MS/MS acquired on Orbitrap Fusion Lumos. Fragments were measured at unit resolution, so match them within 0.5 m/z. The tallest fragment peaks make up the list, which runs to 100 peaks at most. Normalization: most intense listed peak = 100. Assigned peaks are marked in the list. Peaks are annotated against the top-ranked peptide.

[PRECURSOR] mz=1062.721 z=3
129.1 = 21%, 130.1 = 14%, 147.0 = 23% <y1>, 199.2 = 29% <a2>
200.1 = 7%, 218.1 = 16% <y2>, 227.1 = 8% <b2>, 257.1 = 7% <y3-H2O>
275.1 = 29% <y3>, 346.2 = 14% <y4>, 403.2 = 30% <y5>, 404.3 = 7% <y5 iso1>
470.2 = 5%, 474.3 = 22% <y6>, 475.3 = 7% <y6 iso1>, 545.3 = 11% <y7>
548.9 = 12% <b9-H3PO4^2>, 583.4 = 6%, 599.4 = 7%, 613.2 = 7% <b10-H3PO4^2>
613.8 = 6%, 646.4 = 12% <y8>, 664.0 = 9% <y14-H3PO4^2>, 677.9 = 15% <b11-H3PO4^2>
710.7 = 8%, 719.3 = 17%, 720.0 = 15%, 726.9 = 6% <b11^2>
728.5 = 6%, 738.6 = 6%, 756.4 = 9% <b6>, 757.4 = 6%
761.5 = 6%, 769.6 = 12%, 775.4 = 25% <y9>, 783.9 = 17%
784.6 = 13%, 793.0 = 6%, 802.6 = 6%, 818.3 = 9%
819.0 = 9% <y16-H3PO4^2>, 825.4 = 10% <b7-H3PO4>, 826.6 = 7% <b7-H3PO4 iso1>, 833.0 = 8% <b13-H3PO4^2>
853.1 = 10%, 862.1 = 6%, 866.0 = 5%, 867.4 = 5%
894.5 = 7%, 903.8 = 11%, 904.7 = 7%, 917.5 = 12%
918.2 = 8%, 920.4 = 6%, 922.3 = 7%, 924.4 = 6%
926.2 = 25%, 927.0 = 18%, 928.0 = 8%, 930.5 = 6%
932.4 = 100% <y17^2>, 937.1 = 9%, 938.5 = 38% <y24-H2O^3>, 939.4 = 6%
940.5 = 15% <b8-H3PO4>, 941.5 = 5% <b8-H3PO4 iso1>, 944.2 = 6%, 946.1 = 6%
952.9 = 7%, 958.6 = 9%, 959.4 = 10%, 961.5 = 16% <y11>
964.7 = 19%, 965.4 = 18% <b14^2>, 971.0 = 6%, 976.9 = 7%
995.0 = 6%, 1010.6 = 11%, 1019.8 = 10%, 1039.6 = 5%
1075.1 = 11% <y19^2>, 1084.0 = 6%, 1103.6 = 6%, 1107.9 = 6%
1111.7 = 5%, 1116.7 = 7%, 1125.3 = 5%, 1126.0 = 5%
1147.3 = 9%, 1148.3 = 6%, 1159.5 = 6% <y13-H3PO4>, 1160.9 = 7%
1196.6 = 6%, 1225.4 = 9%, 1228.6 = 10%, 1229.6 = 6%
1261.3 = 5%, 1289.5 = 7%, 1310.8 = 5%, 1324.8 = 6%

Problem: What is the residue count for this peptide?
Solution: Residue count: 27.

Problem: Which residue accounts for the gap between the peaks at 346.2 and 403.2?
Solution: A gap of 57.0 fits glycine (G), residue mass 57.0.

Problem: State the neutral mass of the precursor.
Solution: (m/z − 1.00728) × 3 = 3185.141 Da.

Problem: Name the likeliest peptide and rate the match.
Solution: LIEDERS(ph)DREET(ph)ES(ph)S(ph)EGEETAAGAGAK
Conf.: very high, 99%